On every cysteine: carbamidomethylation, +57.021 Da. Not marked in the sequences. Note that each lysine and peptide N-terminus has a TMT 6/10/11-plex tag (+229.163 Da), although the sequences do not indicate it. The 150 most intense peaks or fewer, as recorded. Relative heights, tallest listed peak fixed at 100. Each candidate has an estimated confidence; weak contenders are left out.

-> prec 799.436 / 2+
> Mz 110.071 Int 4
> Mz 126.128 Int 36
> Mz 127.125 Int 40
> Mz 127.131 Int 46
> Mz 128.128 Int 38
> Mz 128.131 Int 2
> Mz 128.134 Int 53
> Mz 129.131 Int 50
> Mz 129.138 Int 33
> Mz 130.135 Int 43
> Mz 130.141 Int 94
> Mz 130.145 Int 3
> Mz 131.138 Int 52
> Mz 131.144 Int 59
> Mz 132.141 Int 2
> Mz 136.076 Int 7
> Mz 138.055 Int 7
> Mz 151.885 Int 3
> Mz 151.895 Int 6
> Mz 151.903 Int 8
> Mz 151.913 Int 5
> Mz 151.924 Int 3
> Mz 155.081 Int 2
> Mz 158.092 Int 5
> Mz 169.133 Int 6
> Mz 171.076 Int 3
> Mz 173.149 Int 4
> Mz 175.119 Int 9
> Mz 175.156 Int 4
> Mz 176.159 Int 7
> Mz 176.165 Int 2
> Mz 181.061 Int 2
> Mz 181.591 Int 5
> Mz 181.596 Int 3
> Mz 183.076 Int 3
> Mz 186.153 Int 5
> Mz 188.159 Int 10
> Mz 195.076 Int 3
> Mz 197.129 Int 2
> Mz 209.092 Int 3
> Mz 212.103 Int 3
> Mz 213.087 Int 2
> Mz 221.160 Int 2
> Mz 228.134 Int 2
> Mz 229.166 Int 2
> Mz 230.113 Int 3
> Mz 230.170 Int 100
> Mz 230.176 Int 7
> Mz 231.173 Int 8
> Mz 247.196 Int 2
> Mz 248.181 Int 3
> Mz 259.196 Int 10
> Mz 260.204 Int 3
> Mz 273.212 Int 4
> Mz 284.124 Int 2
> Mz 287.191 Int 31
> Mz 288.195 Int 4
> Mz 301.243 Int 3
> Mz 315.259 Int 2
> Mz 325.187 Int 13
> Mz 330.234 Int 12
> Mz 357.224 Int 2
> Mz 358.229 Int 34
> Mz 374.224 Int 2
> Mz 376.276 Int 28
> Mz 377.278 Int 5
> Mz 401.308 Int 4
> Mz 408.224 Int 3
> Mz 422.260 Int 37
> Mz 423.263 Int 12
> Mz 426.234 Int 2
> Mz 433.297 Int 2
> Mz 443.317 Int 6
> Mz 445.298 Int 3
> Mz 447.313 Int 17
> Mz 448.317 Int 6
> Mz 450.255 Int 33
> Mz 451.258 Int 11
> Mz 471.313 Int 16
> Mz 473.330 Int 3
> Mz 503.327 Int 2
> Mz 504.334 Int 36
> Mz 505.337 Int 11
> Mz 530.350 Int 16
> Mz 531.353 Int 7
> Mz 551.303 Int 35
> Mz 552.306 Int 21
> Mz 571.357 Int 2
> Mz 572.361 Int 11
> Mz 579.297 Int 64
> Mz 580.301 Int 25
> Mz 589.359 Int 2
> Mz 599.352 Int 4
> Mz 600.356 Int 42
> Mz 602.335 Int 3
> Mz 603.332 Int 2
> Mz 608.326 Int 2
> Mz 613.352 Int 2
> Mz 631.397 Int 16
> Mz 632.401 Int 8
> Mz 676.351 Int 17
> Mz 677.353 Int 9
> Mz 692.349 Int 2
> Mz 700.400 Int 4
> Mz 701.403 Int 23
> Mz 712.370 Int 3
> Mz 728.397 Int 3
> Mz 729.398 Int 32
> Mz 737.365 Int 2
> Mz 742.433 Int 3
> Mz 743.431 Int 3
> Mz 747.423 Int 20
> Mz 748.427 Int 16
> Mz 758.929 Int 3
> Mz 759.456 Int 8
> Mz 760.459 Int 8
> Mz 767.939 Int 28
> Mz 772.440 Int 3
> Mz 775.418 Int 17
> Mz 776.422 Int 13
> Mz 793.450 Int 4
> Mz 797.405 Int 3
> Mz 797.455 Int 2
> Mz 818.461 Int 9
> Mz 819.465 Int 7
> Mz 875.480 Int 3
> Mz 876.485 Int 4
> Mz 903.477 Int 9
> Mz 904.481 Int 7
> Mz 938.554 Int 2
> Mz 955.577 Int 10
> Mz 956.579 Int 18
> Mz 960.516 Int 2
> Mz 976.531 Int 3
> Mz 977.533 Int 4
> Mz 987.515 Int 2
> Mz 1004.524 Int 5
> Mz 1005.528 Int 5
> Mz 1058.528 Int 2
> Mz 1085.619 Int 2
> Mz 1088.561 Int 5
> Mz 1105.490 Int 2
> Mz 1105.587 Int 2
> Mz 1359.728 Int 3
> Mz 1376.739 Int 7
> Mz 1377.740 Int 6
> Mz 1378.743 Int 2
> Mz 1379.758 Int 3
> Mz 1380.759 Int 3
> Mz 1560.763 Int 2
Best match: GYEPVQTM[Oxidation]AK
Certainty: 0.99
Runners-up: nothing close
PTMs: oxidation on M8; Molecular formula: C65[13C]8H118N14[15N]2O21S; Theoretical neutral mass: 1596.8587 Da; Matched intensity: 68%; Cleavages seen: 9 of 9
Annotated peaks: 230.170 -> cleaved tag, 130.141 -> tag reporter, 579.297 -> b3, 131.144 -> tag reporter, 128.134 -> tag reporter, 131.138 -> tag reporter, 129.131 -> tag reporter, 127.131 -> tag reporter, 130.135 -> tag reporter, 127.125 -> tag reporter, 128.128 -> tag reporter, 422.260 -> a2, 126.128 -> tag reporter, 551.303 -> a3, 129.138 -> tag reporter, 450.255 -> b2, 287.191 -> b1, 376.276 -> y1, 580.301 -> b3 13C, 552.306 -> a3 13C, 747.423 -> a5, 775.418 -> b5, 676.351 -> b4, 447.313 -> y2, 631.397 -> y4-CH4SO, 530.350 -> y3-CH4SO, 748.427 -> a5 13C, 325.187 -> PVQ internal, 776.422 -> b5 13C, 423.263 -> a2 13C, 451.258 -> b2 13C, 955.577 -> y7-CH4SO, 259.196 -> a1, 677.353 -> b4 13C, 903.477 -> b6, 759.456 -> y5-CH4SO, 760.459 -> y5-CH4SO 13C, 231.173 -> cleaved tag 13C, 632.401 -> y4-CH4SO 13C, 904.481 -> b6 13C, 136.076 -> imm(Y), 531.353 -> y3-CH4SO 13C, 448.317 -> y2 13C, 1004.524 -> b7, 377.278 -> y1 13C, 1005.528 -> b7 13C, 288.195 -> b1 13C, 130.145 -> tag reporter, 875.480 -> a6, 976.531 -> a7, 128.131 -> tag reporter, 132.141 -> tag reporter 13C, 426.234 -> PVQT internal

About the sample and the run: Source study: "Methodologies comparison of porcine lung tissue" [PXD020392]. Taxonomy: Sus scrofa domesticus. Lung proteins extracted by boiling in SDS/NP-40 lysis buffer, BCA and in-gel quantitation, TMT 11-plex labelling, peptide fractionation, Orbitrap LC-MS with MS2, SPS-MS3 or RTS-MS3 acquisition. The protease here was trypsin. Spectra from Orbitrap Fusion Lumos, fragmentation method HCD.